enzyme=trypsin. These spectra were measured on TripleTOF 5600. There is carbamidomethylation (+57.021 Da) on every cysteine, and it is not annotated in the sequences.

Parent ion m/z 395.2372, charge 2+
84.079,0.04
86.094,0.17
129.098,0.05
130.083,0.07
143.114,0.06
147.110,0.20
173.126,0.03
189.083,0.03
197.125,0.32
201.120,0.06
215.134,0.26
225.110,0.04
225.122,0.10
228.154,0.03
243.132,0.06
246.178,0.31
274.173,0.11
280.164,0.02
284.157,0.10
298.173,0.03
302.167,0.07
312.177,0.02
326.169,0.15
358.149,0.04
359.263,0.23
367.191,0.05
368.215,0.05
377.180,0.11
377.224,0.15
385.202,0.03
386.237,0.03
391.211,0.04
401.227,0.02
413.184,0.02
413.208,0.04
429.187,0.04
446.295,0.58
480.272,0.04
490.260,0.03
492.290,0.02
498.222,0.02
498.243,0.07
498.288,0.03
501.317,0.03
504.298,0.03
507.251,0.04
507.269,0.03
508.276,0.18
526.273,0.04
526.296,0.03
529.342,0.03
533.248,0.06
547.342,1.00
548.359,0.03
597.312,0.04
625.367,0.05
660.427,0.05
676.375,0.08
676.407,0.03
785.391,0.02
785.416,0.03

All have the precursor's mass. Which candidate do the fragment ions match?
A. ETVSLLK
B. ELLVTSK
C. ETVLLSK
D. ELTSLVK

The peptide is ELTSLVK (D). Ion types: b and y; matched: 1 for A, 4 for B, 1 for C and 7 for D.

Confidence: secure
Peak annotations: y1 at 147.110, y2 at 246.178, y3 at 359.263, y4 at 446.295, y5 at 547.342, y5^2+ at 274.173, y6 at 660.427, b2 at 243.132, y5-H2O at 529.342, b2-H2O at 225.122, b3-H2O at 326.169, b4-H2O at 413.208, b5-H2O at 526.296, a2 at 215.134, p-H2O^2+ at 386.237, int LTS-H2O at 284.157, int LTS at 302.167, imm(L/I) at 86.094